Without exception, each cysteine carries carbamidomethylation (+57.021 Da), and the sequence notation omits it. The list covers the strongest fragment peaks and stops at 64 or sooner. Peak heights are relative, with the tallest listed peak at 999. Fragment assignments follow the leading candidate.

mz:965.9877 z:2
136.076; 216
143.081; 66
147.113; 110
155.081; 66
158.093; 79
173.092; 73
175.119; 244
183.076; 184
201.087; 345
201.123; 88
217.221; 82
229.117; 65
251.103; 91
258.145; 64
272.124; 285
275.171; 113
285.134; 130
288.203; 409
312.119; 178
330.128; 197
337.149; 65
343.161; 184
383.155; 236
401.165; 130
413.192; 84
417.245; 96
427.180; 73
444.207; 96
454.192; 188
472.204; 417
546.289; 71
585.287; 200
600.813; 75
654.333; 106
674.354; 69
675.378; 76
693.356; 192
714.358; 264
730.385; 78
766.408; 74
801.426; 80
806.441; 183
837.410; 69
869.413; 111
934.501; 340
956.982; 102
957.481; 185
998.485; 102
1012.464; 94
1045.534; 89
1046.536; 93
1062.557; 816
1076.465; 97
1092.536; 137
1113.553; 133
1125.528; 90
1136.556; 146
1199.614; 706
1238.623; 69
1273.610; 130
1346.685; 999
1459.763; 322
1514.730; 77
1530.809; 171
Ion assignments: y1 +R = 175.119, y2 +L = 288.203, y3 +E = 417.245, y4 +E = 546.289, y5 +F = 693.356, y6 +L = 806.441, y7 +Q = 934.501, y8 +Q = 1062.557, y9 +H = 1199.614, y10 +F = 1346.685, y11 +I = 1459.763, y11^2 = 730.385, y12 +A = 1530.809, y13^2 +A = 801.426, b2 +EA = 201.087, b3 +E = 330.128, b4 +A = 401.165, b5 +A = 472.204, b6 +I = 585.287, b8 +FH = 869.413, b10 +QQ = 1125.528, b11 +L = 1238.623, b13 +FE = 1514.730, y1-17 = 158.093, y8-17 = 1045.534, b2-18 = 183.076, b3-18 = 312.119, b4-18 = 383.155, b5-18 = 454.192, a2 = 173.092, a5 = 444.207, p-18^2 = 956.982, p-17^2 = 957.481, AA internal = 143.081, AEA internal = 272.124, FH internal = 285.134, AEAA internal = 343.161, FHQ internal = 413.192, y8-17 M+1 = 1046.536
Peptide: EAEAAIFHQQLFEELR (prob. 99%)
Modified residues: none
Formula: C87H131N23O27
Explained intensity: 77%
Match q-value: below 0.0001
From protein: Pyruvate kinase (pklr, A0A8C4E580)
Location: 499-514
Organism: Dicentrarchus labrax

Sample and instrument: Origin (species): Dicentrarchus labrax. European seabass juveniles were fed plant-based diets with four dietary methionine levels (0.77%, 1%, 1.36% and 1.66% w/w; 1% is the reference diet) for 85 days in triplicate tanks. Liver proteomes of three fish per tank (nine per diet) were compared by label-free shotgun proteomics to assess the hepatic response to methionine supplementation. Sample details: material: liver; time: 85 days of feeding. For digestion, trypsin was used. Note that the instrument was Q Exactive.